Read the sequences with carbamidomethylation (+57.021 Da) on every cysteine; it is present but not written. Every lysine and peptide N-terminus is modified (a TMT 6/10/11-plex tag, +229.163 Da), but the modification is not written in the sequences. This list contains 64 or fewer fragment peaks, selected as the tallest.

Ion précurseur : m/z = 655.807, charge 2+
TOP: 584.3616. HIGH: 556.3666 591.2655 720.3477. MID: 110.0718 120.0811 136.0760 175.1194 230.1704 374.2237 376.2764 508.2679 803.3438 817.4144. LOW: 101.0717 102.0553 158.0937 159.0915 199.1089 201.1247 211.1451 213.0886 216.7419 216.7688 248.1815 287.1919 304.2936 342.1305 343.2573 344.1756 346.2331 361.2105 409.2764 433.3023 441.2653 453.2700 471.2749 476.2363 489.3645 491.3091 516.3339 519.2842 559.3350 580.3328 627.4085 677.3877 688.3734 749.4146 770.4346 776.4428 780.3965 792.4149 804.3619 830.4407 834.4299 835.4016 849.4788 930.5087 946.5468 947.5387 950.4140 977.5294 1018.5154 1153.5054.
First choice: MDDPDFWR
Probability: 95%
Modified residues: only the fixed ones
Molecular formula: C56[13C]4H84N13[15N]O17S
Calculated monoisotopic mass: 1309.5964 Da
Intensity explained: 34%
Backbone bonds with an ion: 6 of 7
Neutral mass: 1309.599 Da
Stretches of unproven order: P4-D5
Peaks accounted for: 591.2655 is b3, 720.3477 is y5, 230.1704 is whole tag, 508.2679 is y3, 175.1194 is y1, 120.0811 is imm. F, 803.3438 is b5, 159.0915 is imm. W, 476.2363 is b2, 950.4140 is b6, 344.1756 is y2-NH3, 158.0937 is y1-NH3, 361.2105 is b1

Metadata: Taxon: Rattus norvegicus. Recorded for this sample: material: adenohypophysis; multiplexed conditions: negative control and GnRH (gonadorelin) treated. The protein sample was treated with trypsin for digestion. Fragmentation by HCD; spectra measured on Q Exactive HF.